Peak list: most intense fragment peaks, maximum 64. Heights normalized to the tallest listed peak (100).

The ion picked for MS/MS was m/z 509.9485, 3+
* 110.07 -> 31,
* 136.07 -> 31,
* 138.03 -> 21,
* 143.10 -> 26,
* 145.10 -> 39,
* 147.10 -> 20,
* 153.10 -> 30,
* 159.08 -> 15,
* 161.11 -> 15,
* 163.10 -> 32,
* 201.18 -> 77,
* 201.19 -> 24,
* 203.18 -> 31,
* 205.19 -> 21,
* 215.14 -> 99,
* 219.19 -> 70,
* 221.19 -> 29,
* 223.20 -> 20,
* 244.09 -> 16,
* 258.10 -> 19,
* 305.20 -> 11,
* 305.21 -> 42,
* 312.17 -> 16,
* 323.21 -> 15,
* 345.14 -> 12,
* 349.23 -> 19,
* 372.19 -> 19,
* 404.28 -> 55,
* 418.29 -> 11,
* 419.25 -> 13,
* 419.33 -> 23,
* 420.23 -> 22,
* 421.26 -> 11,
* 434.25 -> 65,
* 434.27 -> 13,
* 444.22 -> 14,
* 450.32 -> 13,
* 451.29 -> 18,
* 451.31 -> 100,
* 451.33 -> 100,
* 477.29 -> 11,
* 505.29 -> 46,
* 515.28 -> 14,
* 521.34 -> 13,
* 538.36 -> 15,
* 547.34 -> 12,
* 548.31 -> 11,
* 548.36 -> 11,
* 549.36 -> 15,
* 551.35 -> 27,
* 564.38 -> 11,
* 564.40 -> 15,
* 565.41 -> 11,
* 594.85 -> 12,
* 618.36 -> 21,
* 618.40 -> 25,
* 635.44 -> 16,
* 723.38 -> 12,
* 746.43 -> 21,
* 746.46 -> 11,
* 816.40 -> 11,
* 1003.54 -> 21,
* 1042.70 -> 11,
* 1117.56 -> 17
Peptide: (+304.21)-EALQQENPVPV
Confidence: secure, 99%
Mods: an iTRAQ 8-plex tag on the N-terminus
Molecular formula: C60[13C]7H110N17[15N]O22
Intensity explained: 21%
Bonds covered: 7 of 10
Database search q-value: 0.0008
Source protein: NAD(P)-binding domain-containing protein (Ahy_B03g061681, A0A444ZRI4)
Location: 191-201
Precursor neutral mass: 1526.824 Da
Fragment assignments:
y2: 215.14
b1: 434.25
b2: 505.29
b3: 618.36
b4: 746.43
b6: 1003.54
b7: 1117.56
a2: 477.29
tag ion: 305.21

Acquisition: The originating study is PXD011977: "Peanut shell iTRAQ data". Material from Arachis hypogaea was analysed. Conditions of this sample: run type: fraction series; material: shell; extract: high-pH reversed-phase peptide fraction; itraq channels: mixed treatment conditions. Proteolysis was carried out with trypsin. The peptides were measured on TripleTOF 5600.